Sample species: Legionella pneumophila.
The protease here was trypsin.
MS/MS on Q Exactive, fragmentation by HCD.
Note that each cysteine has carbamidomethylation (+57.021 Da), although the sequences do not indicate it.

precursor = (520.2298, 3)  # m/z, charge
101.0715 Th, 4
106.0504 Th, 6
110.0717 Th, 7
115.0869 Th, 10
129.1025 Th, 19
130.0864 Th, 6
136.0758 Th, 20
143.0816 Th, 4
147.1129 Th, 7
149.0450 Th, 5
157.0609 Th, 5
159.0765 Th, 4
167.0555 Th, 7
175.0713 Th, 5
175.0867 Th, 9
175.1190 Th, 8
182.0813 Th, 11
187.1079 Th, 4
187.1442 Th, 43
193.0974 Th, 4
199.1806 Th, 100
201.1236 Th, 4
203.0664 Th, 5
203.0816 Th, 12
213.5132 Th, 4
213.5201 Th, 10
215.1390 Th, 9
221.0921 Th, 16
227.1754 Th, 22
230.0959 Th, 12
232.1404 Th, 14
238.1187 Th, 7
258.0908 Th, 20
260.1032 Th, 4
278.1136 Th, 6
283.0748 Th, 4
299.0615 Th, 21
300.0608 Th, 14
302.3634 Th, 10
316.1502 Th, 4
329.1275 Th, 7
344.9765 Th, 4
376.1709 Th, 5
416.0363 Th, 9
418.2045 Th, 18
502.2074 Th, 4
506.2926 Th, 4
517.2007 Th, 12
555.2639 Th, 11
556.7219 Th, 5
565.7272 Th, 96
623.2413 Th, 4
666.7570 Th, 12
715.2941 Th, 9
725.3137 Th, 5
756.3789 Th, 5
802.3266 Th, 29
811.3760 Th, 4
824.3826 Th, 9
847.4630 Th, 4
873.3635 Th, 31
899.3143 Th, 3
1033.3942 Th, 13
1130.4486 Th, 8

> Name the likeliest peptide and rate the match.
- IISDPCASCHGQ(deam)GR (98%)

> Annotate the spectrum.
199.18 -> a2+, 565.73 -> y10++, 873.36 -> y8+, 802.33 -> y7+, 227.18 -> b2+, 258.09 -> int. PC, 418.20 -> y4+, 232.14 -> y2+, 1033.39 -> y9+, 517.20 -> y9++, 230.10 -> int. PC-CO, 666.76 -> y12++, 555.26 -> y5+, 715.29 -> y6+, 1130.45 -> y10+, 175.12 -> y1+, 110.07 -> H immonium, 329.13 -> int. PCA, 203.07 -> int. SD, 175.07 -> int. SD-CO, 556.72 -> y10-H2O++, 316.15 -> int. ISD, 201.12 -> int. IS, 159.08 -> int. AS, 623.24 -> y11++

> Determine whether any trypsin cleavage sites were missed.
No.